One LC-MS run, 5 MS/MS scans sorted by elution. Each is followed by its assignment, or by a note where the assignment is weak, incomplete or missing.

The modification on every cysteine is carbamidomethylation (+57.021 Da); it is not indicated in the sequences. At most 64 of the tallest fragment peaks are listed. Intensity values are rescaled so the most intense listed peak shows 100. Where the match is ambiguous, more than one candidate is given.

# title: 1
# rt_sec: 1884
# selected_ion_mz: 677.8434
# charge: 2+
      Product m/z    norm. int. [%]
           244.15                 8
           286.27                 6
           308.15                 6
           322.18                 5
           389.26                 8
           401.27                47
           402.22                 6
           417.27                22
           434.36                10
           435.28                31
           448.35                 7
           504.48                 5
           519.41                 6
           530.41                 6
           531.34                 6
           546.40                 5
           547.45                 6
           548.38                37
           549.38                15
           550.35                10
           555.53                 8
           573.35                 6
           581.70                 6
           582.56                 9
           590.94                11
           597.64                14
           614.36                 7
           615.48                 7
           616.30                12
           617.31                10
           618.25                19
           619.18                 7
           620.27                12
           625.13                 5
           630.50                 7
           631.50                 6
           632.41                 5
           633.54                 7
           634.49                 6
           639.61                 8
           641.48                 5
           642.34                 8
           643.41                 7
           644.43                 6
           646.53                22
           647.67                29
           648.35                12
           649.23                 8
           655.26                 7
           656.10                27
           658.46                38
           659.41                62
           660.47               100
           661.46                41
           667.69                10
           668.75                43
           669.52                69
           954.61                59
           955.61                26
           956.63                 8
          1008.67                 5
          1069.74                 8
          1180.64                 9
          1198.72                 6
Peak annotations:
597.64 → y5
954.61 → y8
1069.74 → y9
1198.72 → y10
286.27 → b2
401.27 → b3
630.50 → b5
1008.67 → b8
1180.64 → b10
590.94 → b10²⁺ or y10-H2O²⁺
668.75 → precursor-H2O²⁺
402.22 → b3 isotope
955.61 → y8 isotope
Match: REN[Deamidated]TQQHITAR
Match confidence: probable, 95%
Mods: deamidation on N3
Formula: C54H91N21O20
Bond coverage: 7 of 10
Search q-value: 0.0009
Organism: Homo sapiens

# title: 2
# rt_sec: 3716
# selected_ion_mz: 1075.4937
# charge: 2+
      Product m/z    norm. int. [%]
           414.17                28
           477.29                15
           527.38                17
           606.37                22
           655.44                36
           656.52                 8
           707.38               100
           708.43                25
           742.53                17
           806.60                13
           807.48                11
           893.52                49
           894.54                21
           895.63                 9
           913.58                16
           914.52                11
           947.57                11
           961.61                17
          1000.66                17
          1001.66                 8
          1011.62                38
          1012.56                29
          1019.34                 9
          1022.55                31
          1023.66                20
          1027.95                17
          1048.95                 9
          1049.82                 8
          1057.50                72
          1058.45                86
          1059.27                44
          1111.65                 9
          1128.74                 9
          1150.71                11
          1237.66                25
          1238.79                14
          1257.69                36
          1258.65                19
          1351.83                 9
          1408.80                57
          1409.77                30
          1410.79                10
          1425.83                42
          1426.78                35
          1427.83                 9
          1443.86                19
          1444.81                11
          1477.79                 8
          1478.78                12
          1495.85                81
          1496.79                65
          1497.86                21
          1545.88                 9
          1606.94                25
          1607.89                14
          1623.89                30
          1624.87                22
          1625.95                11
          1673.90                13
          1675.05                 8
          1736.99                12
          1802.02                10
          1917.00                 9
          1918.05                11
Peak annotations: none
Match: unidentified

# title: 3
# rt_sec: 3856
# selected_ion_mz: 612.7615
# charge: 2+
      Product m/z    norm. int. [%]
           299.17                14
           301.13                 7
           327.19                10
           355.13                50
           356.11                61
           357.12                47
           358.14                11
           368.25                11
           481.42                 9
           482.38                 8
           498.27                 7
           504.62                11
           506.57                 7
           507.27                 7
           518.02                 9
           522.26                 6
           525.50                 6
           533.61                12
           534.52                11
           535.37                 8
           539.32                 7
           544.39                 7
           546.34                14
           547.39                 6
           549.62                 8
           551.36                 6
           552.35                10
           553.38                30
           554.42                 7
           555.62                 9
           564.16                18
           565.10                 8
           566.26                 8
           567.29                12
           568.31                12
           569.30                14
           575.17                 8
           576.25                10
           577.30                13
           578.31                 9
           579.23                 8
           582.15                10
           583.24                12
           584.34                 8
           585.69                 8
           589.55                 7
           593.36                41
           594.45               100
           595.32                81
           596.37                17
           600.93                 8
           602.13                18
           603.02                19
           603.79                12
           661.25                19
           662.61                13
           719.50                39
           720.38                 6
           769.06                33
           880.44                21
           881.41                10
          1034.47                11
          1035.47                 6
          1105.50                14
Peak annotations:
507.27 → y5
564.16 → y6
327.19 → b2
498.27 → b5
661.25 → b6
1034.47 → b10
1105.50 → b11
301.13 → y3-H2O
546.34 → y6-H2O
880.44 → y10-H2O
299.17 → a2
356.11 → a3
547.39 → y6-H2O isotope
565.10 → y6 isotope
881.41 → y10-H2O isotope
1035.47 → b10 isotope
Match: YYGGGYGSTQAT
Match confidence: secure, 99%
Mods: none
Formula: C54H73N13O20
Bond coverage: 6 of 11
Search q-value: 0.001

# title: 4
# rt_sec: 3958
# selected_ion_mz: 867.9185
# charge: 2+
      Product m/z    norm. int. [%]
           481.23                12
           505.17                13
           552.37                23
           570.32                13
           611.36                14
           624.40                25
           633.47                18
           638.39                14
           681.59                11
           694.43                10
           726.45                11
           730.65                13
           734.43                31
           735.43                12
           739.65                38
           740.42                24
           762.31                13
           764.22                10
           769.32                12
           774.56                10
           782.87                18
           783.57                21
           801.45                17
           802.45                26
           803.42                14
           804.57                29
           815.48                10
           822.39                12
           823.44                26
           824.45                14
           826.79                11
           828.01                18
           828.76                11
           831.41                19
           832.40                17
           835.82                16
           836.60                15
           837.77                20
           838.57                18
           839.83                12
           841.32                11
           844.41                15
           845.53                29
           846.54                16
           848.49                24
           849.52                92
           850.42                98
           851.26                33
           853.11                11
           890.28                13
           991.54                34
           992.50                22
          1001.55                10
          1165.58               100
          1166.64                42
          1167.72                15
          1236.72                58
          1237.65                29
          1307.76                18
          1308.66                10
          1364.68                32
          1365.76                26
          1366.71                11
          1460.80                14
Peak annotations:
505.17 → y5
633.47 → y6
734.43 → y7
1165.58 → y10
1236.72 → y11
1307.76 → y12
1364.68 → y13
739.65 → y14²⁺
570.32 → b7
1001.55 → b10
1460.80 → b14
481.23 → b6-H2O
552.37 → b7-H2O
735.43 → y7 isotope
1166.64 → y10 isotope
1237.65 → y11 isotope
1308.66 → y12 isotope
1365.76 → y13 isotope
Match: LGSLGAACE[Methyl]QTQTEGAK
Match confidence: probable, 85%
Mods: methylation on E9
Formula: C70H119N21O28S
Bond coverage: 9 of 16
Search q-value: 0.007
Organism: Homo sapiens

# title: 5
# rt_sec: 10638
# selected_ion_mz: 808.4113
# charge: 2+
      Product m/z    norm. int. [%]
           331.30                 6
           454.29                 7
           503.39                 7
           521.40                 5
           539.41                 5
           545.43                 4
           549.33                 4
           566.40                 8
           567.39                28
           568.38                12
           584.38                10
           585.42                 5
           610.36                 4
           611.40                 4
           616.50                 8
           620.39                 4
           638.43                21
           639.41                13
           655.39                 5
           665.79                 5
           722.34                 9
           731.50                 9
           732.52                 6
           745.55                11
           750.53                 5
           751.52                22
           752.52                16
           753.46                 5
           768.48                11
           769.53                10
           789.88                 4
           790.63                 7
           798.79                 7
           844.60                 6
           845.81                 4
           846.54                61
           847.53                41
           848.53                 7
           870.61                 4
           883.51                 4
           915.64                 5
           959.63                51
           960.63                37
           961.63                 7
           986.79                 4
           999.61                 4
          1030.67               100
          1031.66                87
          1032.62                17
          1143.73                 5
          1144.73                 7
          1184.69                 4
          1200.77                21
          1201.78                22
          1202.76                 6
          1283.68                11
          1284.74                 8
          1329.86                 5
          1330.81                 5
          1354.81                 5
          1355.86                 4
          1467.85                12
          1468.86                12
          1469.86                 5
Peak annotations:
503.39 → y4
616.50 → y5
745.55 → y6
844.60 → y7
915.64 → y8
870.61 → b8
999.61 → b9
1354.81 → y12-H2O
1467.85 → y13-H2O
1355.86 → y12-H2O isotope
1468.86 → y13-H2O isotope
Match: EIEQEAAVELSQLR picked at isotope +1
Match confidence: uncertain, 45%
Alternatives: GTSPKIPEGQSSDRR picked at isotope +1 (outside chance, 15%); EIEQ[Deamidated]EAAVELSQLR (outside chance, 10%)

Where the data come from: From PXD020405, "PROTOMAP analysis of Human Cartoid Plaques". Organism: Homo sapiens. The study compares the proteome of ruptured (ulcerated) regions of human carotid atherosclerotic plaques with stable plaque tissue from the same specimens, using the PROTOMAP approach. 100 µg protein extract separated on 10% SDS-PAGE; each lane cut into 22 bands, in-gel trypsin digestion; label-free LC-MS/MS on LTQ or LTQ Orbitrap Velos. Experimental condition: material: carotid atherosclerotic plaque tissue; clinical group: carotid atherosclerosis; method: SDS-PAGE in-gel tryptic digest, label-free LC-MS/MS; fraction: gel band 19. enzyme=trypsin. Fragmentation technique: CID. Expect fragment mass errors of up to 0.5 m/z.